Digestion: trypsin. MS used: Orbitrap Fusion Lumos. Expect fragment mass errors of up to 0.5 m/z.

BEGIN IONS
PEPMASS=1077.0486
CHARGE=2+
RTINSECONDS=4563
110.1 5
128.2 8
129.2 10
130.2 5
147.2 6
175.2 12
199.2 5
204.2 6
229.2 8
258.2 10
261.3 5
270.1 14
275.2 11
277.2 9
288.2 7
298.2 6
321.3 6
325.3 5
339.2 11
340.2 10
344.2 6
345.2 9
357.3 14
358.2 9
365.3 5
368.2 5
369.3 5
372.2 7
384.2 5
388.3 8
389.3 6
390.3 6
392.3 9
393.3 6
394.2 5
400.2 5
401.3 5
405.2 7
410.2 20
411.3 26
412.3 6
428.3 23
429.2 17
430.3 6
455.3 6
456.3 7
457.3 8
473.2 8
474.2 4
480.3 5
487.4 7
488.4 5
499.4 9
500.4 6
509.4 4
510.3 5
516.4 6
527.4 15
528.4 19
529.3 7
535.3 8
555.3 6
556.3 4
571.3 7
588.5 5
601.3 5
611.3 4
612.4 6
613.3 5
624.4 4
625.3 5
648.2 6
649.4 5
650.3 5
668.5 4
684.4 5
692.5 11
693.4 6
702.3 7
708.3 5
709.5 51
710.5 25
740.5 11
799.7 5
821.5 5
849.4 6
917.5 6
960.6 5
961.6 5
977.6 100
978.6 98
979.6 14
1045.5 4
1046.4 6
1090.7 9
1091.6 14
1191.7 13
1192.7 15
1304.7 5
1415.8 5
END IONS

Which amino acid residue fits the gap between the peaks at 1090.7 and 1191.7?
The gap is 101.0, which matches threonine (T), residue mass 101.0.

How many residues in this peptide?
It contains 20 residues.

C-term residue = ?
R, that is, arginine.

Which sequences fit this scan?
LDSEGAEM(ox)LTIPGNPPNLLR, probability 99%

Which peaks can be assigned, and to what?
ion	m/z
y(1)	175.2
y(3)	401.3
y(5)	612.4
y(6)	709.5
y(9)	977.6
y(10)	1090.7
y(11)	1191.7
b(2)	229.2
b(7)	702.3
b(8)	849.4
y(6)-NH3	692.5
y(9)-NH3	960.6
b(3)-H2O	298.2
b(6)-H2O	555.3
b(7)-H2O	684.4
b(10)-H2O	1045.5
y(6)-NH3 isotope	693.4
y(6) isotope	710.5

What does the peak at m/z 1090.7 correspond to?
The m/z 1090.7 peak is y(10), meaning the last 10 residues (IPGNPPNLLR), charge 1+.

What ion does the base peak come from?
Assignment for m/z 977.6: y(9), i.e. the last 9 residues (PGNPPNLLR), charge 1+.

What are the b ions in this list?
b2, b7 and b8.

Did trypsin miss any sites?
None present.